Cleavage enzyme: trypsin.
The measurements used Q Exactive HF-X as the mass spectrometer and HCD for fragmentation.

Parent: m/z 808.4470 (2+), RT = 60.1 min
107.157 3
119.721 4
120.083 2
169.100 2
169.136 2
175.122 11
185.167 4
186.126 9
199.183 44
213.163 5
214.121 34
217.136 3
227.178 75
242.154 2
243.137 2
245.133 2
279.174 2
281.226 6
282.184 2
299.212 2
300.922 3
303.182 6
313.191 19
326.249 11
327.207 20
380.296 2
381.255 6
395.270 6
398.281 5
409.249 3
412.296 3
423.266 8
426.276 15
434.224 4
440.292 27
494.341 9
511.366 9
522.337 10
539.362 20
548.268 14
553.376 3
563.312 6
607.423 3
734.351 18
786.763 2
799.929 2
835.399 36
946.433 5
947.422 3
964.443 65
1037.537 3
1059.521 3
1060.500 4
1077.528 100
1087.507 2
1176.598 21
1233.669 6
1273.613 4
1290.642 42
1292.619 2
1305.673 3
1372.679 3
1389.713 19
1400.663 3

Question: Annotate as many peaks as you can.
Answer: y(1) 175.12, internal-LV-CO 185.17, internal-VN-CO 186.13, a(2) 199.18, internal-LV 213.16, internal-VN 214.12, b(2) 227.18, internal-IE 243.14, y(2) 303.18, internal-VNV 313.19, b(3) 326.25, internal-LVN 327.21, a(4) 412.30, b(4)-NH3 423.27, internal-LVNV 426.28, y(3) 434.22, b(4) 440.29, a(5) 511.37, b(5)-NH3 522.34, b(5) 539.36, y(4) 548.27, y(5) 734.35, parent-NH3++ 799.93, y(6) 835.40, y(7)-H2O 946.43, y(7)-NH3 947.42, y(7) 964.44, y(8)-H2O 1059.52, y(8)-NH3 1060.50, y(8) 1077.53, y(9) 1176.60, y(10)-NH3 1273.61, y(10) 1290.64, y(11)-NH3 1372.68, y(11) 1389.71

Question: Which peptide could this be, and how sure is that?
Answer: LLVNVIETWNMQR
Est. probability: 99%

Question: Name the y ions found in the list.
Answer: y1, y2, y3, y4, y5, y6, y7, y8, y9, y10 and y11.

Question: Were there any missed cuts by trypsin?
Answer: Count: 0.

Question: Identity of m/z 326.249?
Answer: The signal at m/z 326.249 is annotated b(3): the first 3 residues (LLV), charge 1+.